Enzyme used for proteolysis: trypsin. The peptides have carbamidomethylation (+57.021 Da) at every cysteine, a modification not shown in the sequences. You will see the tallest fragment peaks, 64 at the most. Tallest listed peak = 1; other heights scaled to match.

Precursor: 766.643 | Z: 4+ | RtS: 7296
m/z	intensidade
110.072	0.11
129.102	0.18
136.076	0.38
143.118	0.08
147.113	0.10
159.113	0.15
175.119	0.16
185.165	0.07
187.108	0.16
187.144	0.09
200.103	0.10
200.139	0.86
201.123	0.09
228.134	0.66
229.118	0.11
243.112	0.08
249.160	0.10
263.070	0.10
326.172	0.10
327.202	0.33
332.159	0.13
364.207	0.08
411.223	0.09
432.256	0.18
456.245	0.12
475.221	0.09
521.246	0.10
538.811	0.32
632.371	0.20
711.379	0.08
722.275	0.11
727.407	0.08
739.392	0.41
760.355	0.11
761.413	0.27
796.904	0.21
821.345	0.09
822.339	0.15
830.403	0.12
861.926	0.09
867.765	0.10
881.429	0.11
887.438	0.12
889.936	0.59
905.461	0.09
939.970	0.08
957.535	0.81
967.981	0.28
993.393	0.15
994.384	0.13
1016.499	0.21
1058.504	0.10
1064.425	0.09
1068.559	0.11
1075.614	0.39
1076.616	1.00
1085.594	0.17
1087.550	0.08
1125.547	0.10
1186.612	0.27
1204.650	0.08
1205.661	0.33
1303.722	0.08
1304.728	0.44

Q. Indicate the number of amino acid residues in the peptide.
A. A total of 29 residues.

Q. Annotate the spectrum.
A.
m/z 175.12: y1
m/z 432.26: y4
m/z 632.37: y6
m/z 761.41: y7
m/z 957.54: y9
m/z 1085.59: y10
m/z 739.39: y14++
m/z 796.90: y15++
m/z 889.94: y17++
m/z 967.98: y19++
m/z 1125.55: y22++
m/z 867.77: y25+++
m/z 905.46: y26+++
m/z 187.11: b2
m/z 1016.50: b9
m/z 1186.61: b11
m/z 1068.56: y10-NH3
m/z 1204.65: y11-H2O
m/z 881.43: y17-NH3++
m/z 332.16: b3-H2O
m/z 861.93: b17-H2O++
m/z 159.11: a2
m/z 201.12: internal SI
m/z 229.12: internal VE
m/z 326.17: internal PVE
m/z 327.20: internal IGVG
m/z 110.07: imm(H)
m/z 136.08: imm(Y)

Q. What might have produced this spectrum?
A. VSYILTHDSIGVGEDGPTHQPVETVSGLR
Conf.: almost certain, 99%
Runners-up: n/a

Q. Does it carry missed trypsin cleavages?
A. No missed cleavages.